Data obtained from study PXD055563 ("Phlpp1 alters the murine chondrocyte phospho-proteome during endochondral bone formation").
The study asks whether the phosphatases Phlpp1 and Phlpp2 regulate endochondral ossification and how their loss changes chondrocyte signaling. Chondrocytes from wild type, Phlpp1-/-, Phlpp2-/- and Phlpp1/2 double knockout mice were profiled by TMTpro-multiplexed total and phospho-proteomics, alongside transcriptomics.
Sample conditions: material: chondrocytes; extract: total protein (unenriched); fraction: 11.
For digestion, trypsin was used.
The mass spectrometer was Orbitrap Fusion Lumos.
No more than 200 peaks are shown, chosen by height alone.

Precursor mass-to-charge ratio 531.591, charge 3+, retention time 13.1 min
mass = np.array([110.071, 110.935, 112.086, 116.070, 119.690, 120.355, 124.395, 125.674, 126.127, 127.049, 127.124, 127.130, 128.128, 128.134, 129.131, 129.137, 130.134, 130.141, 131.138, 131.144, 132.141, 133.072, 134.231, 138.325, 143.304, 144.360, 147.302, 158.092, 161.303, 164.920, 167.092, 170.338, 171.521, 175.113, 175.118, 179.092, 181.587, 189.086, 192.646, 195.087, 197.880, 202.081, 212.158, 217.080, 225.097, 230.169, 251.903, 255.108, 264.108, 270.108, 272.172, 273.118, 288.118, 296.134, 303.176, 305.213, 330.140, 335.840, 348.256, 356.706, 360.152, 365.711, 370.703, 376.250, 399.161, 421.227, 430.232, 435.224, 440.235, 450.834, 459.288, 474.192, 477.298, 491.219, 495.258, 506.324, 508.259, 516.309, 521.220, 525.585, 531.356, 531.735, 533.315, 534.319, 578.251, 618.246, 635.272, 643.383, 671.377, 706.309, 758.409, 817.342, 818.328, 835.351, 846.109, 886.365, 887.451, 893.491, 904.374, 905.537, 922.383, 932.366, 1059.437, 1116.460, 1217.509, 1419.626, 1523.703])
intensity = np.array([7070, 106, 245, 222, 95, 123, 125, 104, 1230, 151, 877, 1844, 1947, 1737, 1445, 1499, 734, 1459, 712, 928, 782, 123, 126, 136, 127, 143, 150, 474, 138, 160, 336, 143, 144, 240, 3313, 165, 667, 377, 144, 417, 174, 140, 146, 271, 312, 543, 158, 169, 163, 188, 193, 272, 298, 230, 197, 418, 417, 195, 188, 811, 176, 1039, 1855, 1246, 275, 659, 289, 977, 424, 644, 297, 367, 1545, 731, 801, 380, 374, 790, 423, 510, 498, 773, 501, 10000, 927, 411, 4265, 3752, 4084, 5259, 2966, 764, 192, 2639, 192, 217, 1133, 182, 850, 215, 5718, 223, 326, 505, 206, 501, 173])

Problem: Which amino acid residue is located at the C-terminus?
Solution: Arginine [R].

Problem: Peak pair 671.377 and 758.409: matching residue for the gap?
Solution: It works out to 87.032, which fits serine (S) (residue mass 87.032).

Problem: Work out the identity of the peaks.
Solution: b3 = 534.319, immonium H = 110.071, y10 = 922.383, y8 = 706.309, y7 = 635.272, b4 = 671.377, a4 = 643.383, y1 = 175.118, b5 = 758.409, y9 = 835.351, tag reporter = 128.128, b5-H2O^2 = 370.703, tag reporter = 127.130, tag reporter = 128.134, b2 = 477.298, tag reporter = 129.137, tag reporter = 130.141, tag reporter = 129.131, b1 = 376.250, tag reporter = 126.127, b6 = 887.451, b6-H2O^2 = 435.224, tag reporter = 131.144, y6 = 578.251, tag reporter = 127.124, y10-H2O = 904.374, b3-H2O = 516.309, tag reporter = 132.141, y9-H2O = 817.342, tag reporter = 130.134, y5 = 491.219, tag reporter = 131.138, parent-H2O^3 = 525.585, y12 = 1116.460, y1-NH3 = 158.092, y11-H2O^2 = 521.220, intact tag = 305.213, GH internal = 195.087, y3-NH3 = 330.140, y7-NH3 = 618.246, a3 = 506.324, SE-CO internal = 189.086, b8^2 = 508.259, y5-NH3 = 474.192, GH-CO internal = 167.092, y11 = 1059.437, HS internal = 225.097, SEA internal = 288.118, b2-H2O = 459.288, y2-NH3 = 273.118, SE internal = 217.080, immonium R-NH3 = 112.086, TGH internal = 296.134, y13 = 1217.509, y9-NH3 = 818.328, SEA-H2O internal = 270.108, a1 = 348.256, GSG internal = 202.081

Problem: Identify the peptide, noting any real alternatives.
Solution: (tmtpro)-ATGHSEAGSGSGDR
P(correct): 99%
Competing matches: none found

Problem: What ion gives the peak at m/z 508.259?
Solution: m/z 508.259 = b8^2; the first 8 residues (ATGHSEAG), charge 2+.